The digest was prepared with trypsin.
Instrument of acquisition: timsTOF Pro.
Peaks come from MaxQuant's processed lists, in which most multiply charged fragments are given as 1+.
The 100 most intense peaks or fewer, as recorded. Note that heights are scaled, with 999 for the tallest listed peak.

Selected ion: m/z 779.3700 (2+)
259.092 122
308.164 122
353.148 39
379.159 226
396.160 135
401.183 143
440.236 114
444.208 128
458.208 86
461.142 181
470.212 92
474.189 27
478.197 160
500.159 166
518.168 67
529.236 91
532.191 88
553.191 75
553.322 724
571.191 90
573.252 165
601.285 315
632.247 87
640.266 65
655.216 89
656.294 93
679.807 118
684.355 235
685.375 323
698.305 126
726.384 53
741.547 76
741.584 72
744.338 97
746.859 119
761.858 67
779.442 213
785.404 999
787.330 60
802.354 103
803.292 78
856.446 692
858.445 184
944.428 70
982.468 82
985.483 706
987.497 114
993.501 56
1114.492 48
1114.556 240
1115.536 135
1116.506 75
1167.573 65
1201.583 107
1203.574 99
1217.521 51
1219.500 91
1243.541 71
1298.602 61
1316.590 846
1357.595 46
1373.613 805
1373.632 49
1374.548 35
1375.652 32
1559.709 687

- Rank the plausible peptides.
  ALGN(deam)SEEATMLQHR - 0.98

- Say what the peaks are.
  internal EE: 259.092
y3+: 440.236
b5+: 444.208
y4+: 553.322
b6+: 573.252
y10++: 601.285
y5+: 684.355
y6+: 785.404
y7+: 856.446
y8+: 985.483
y11+: 1316.590
y12+: 1373.613

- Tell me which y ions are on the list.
  y3, y4, y5, y6, y7, y8, y10, y11 and y12.

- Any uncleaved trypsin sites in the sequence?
  None present.